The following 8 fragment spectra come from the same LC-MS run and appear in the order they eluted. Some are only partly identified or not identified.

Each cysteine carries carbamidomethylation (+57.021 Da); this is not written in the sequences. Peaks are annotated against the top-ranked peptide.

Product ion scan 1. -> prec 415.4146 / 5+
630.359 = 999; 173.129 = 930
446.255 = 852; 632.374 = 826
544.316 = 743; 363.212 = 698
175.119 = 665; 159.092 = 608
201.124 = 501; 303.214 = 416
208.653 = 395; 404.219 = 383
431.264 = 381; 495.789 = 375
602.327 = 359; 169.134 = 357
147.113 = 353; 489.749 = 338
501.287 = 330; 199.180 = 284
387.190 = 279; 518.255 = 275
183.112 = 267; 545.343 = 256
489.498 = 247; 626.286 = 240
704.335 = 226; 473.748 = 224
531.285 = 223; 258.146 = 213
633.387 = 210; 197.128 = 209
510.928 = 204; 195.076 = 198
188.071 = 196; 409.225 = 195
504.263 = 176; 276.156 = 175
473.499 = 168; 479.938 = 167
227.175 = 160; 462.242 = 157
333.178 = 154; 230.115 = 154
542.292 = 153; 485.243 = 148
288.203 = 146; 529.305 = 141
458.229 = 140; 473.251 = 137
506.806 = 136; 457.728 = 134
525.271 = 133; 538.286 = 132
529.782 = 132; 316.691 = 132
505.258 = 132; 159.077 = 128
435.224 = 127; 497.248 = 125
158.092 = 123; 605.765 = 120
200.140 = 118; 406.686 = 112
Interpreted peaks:
175.119  y1
303.214  y2
208.653  y3++
545.343  y4
632.374  y5
316.691  y5++
409.225  y10+++
230.115  b2
158.092  y1-NH3
200.140  y3-NH3++
Peptide matches:
- TQDDLM[+15.9949]KHQTNISELKR 90%
Precursor mass error: +2.2 ppm; Bond coverage: 7 of 16; Protein match: Band 4.1-like protein 3 (EPB41L3, Q9Y2J2); Position in protein: 724-740; Organism: Homo sapiens
Further peaks fit a co-eluting peptide: KGDLQWNAGEK (3+, m/z 415.88): y1 147.113, y2 276.156, y3 333.178, y5 518.255, b5 542.292, y6 704.335

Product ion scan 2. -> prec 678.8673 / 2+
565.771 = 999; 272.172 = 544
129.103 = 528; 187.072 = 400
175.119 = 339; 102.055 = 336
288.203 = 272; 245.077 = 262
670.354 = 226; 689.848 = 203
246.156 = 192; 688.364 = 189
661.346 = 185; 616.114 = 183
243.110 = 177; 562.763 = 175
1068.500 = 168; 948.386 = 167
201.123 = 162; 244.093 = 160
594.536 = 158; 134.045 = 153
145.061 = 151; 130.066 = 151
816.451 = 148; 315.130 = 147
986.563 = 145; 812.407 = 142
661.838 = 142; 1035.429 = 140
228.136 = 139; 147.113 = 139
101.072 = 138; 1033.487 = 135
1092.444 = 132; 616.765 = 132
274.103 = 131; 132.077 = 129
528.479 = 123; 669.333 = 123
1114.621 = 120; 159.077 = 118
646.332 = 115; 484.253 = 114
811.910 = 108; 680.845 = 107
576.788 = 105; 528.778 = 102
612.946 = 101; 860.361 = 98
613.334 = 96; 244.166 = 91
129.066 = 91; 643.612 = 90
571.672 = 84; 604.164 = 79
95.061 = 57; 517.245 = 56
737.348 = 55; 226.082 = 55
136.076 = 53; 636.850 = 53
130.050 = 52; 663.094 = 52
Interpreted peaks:
175.119  y1
246.156  y2
688.364  y6
816.451  y7
986.563  y9
1114.621  y10
243.110  b2
613.334  y11-NH3++
226.082  b2-NH3
670.354  parent-NH3++
101.072  immonium Q
102.055  immonium E
Peptide matches:
- NQQGIKAEIEAR 99%
Precursor mass error: +3.2 ppm; Bond coverage: 6 of 11

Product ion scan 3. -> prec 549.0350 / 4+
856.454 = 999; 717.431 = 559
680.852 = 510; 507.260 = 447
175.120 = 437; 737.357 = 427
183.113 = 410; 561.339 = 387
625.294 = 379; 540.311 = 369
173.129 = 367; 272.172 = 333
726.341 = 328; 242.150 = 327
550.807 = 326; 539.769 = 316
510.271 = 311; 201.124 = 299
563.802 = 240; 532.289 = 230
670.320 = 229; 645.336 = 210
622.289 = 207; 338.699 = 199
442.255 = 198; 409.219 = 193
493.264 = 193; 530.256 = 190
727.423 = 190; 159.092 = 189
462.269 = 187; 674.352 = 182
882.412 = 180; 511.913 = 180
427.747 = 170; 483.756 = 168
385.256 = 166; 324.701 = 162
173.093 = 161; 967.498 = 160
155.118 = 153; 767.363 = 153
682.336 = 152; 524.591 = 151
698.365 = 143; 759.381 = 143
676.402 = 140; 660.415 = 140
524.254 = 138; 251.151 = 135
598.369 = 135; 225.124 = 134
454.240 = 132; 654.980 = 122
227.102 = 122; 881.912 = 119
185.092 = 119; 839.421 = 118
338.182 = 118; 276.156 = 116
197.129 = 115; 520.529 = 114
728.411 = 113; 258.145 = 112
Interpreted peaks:
175.120  y1
462.269  y4
561.339  y5
717.431  y7
427.747  y8++
759.381  y14++
674.352  y18+++
173.093  b2
338.699  b6++
539.769  b10++
670.320  b12++
767.363  b14++
511.913  b14+++
Peptide matches:
- TALRPHATDDFNHGVVLSSR 90%
Precursor mass error: +1.0 ppm; Bond coverage: 9 of 19

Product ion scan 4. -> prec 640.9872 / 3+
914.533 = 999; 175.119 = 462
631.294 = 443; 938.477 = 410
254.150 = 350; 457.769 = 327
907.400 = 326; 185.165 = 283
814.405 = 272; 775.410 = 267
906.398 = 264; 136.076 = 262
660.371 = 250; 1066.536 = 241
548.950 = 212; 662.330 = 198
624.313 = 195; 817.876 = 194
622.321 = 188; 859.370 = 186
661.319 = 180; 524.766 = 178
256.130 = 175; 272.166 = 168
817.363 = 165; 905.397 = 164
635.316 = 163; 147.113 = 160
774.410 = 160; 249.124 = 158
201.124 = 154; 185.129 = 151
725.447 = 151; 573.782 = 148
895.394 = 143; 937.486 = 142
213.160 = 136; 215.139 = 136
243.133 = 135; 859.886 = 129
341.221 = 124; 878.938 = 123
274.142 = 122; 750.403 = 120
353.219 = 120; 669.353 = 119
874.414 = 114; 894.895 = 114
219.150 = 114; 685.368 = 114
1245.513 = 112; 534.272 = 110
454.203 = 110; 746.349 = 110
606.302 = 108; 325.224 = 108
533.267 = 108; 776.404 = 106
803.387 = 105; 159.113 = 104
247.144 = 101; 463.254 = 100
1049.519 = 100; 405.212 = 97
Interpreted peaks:
175.119  y1
660.371  y6
775.410  y7
548.950  y14+++
573.782  b9++
631.294  b10++
746.349  b12++
817.363  b14++
685.368  y12-NH3++
814.405  y14-NH3++
878.938  y15-NH3++
249.124  a2
635.316  parent-NH3+++
Peptide matches:
- FEEEARLRDDTEAAIR 90%
Precursor mass error: +3.1 ppm; Bond coverage: 6 of 15

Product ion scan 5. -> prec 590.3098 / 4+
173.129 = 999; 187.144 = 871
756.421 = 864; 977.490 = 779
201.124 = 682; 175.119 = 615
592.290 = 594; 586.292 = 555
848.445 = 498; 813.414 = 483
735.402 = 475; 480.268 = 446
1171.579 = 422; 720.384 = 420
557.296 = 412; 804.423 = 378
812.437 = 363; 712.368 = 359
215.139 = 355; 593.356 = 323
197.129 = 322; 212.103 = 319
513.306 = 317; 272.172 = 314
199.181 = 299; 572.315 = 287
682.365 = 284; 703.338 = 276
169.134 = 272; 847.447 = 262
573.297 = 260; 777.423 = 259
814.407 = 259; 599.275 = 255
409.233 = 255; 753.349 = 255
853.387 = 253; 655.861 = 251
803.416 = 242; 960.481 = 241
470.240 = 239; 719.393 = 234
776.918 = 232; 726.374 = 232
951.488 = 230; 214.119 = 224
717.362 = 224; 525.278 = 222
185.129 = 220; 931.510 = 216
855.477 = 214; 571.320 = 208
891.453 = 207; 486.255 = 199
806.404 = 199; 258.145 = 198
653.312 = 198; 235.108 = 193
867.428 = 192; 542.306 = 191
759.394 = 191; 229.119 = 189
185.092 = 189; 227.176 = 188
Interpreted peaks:
470.240  y4
599.275  y5
712.368  y6
813.414  y7
960.481  y8
1171.579  y10
586.292  y10++
215.139  b2
258.145  y2-H2O
197.129  b2-H2O
187.144  a2
542.306  internal KVWQ
Peptide matches:
- TIKVWQLGSSSPNFTLEGHEK 90%
Precursor mass error: +3.6 ppm; Bond coverage: 7 of 20

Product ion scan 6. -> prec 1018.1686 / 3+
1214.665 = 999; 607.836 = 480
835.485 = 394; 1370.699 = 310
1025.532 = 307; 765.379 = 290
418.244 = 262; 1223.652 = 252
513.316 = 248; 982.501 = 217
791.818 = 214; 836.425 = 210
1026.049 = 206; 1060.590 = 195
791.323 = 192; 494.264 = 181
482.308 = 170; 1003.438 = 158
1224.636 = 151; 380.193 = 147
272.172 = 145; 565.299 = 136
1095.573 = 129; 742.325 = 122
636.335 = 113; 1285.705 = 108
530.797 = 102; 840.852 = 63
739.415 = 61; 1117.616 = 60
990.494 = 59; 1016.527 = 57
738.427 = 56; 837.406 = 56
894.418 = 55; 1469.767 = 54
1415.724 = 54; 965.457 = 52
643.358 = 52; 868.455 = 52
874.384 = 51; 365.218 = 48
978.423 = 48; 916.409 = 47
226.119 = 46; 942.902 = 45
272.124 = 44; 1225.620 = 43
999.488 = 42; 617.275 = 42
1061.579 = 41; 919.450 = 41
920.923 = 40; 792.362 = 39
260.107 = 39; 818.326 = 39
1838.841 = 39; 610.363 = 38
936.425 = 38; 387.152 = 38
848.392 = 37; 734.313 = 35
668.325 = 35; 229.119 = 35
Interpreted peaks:
513.316  y4
738.427  y6
835.485  y7
418.244  y7++
1060.590  y9
530.797  y9++
1117.616  y10
1214.665  y11
607.836  y11++
1285.705  y12
643.358  y12++
1025.532  y20++
617.275  b6
874.384  b8
1003.438  b9
1838.841  b18
1016.527  y20-H2O++
226.119  internal PQ
229.119  internal VE
272.124  internal EAA
365.218  internal PPGL
380.193  internal PGPQ
387.152  internal QEE
494.264  internal PPGLE
565.299  internal PPGLEA
Peptide matches:
- SVVESDQEEPPGLEAAEAPGPQPPQPLQR 90%
Precursor mass error: +1.8 ppm; Bond coverage: 10 of 28; Protein match: Serine/threonine-protein kinase WNK2 (WNK2, Q9Y3S1); Position in protein: 45-73; Organism: Homo sapiens

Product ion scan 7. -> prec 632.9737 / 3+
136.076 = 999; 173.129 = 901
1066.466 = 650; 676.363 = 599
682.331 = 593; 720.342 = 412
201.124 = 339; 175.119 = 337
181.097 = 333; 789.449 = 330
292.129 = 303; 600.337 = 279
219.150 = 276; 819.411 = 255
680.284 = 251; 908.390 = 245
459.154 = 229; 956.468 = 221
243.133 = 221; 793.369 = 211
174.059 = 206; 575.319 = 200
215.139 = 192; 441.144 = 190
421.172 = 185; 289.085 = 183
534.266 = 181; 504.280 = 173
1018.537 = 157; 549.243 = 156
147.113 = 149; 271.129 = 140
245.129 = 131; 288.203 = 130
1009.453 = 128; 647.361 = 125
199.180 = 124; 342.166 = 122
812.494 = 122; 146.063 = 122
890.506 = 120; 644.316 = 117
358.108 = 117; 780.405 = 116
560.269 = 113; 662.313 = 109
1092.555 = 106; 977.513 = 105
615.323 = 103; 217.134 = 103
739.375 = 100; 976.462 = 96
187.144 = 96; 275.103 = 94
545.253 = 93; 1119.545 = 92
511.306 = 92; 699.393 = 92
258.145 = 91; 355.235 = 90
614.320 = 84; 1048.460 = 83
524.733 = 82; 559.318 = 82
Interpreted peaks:
175.119  y1
720.342  y6
819.411  y7
956.468  y8
1119.545  y9
560.269  y9++
292.129  b2
421.172  b3
682.331  b10++
275.103  b2-NH3
545.253  internal PFYH
644.316  internal PFYHV
136.076  immonium Y
Peptide matches:
- YQEIPFYHVWSGSQR 99%
Precursor mass error: +2.0 ppm; Bond coverage: 8 of 14; Protein match: Netrin receptor UNC5C (UNC5C, O95185); Position in protein: 761-775; Organism: Homo sapiens

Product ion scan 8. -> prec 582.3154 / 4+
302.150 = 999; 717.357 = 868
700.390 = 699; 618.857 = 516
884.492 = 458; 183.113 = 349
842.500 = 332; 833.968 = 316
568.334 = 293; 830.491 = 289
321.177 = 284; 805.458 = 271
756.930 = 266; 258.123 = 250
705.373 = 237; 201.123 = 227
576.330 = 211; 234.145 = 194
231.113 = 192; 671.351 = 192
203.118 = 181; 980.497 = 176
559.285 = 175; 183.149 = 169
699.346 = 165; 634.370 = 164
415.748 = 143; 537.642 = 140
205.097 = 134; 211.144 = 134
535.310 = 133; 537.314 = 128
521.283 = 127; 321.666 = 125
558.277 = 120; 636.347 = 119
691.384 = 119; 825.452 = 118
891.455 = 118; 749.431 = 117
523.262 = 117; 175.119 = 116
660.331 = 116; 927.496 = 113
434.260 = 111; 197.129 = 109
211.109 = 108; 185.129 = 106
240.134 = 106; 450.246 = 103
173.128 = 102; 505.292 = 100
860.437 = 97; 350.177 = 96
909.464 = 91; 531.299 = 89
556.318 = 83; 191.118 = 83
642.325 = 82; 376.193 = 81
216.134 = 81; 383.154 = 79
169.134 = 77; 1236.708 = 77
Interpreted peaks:
175.119  y1
805.458  y14++
833.968  y15++
884.492  y16++
559.285  b7
660.331  b8
717.357  b9
523.262  b12++
825.452  y15-NH3++
642.325  b8-H2O
321.666  b8-H2O++
699.346  b9-H2O
350.177  b9-H2O++
Peptide matches:
- SGAGKSATGNTILGRSAFFSQLR 60%
Further peaks fit a co-eluting peptide: EVDGLDVSKEGTEAWEAAMKR (4+, m/z 581.03): y3 434.260, y4 505.292, y5 576.330, y6 705.373, y7 891.455

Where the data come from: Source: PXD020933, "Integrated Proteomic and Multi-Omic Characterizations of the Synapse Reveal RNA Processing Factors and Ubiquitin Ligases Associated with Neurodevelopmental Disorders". Species listed for the study: Homo sapiens and Mus musculus. PSD fractionation (sucrose/Triton/deoxycholate) or antibody immunoprecipitation from cortex lysate; SDS-PAGE, gel slices trypsin-digested, peptides extracted, stage-tip desalting; nanoLC (EASY-nLC1200) on Q Exactive Plus Orbitrap. Conditions of this sample: strain: hiPSC-derived induced neurons; material: induced neurons; time: 3 weeks; extract: postsynaptic density fraction. The digest was prepared with trypsin. Fragmented using HCD.